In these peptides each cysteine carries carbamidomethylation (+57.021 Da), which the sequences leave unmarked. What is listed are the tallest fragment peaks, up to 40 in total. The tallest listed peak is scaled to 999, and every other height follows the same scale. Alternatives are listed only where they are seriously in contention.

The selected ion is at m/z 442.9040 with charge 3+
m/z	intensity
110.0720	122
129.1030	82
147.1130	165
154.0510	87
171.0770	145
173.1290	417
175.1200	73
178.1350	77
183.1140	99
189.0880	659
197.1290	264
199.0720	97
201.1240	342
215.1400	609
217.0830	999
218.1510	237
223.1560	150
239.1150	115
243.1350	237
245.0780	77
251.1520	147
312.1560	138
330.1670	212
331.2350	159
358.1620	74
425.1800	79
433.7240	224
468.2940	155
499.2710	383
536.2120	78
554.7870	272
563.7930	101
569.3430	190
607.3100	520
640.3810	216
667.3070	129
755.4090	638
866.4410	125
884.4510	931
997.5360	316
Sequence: ISEIEDATHLAK
Assignment confidence: 99%
Chemical formula: C57H95N15O21
Theoretical neutral mass: 1325.6827 Da
Precursor mass error: +5.6 ppm
Share of listed intensity explained: 92%
Protein: Band 7 domain-containing protein (MGAL_10B043190, A0A8B6GGD0)
Protein's organism: Mytilus galloprovincialis
Measured neutral mass: 1325.690 Da
Fragment matches: 110.0720 imm(H), 129.1030 y1-H2O, 147.1130 y1, 173.1290 a2, 183.1140 b2-H2O, 189.0880 int. SE-CO, 199.0720 int. SE-H2O, 201.1240 b2, 215.1400 int. EI-CO, 217.0830 int. SE, 218.1510 y2, 223.1560 int. HL-CO, 239.1150 int. TH, 243.1350 int. EI, 245.0780 int. ED, 251.1520 int. HL, 312.1560 b3-H2O, 330.1670 b3, 331.2350 y3, 358.1620 int. IED, 425.1800 int. DATH, 433.7240 y8-H2O++, 468.2940 y4, 499.2710 y9++, 554.7870 y10-H2O++, 563.7930 y10++, 569.3430 y5, 607.3100 y11++, 640.3810 y6, 755.4090 y7, 866.4410 y8-H2O, 884.4510 y8, 997.5360 y9

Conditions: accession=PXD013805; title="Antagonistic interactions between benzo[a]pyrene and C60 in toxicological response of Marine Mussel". Sample origin: Mytilus galloprovincialis. Digestion of the proteins employed trypsin. MS/MS acquired on LTQ Orbitrap Velos.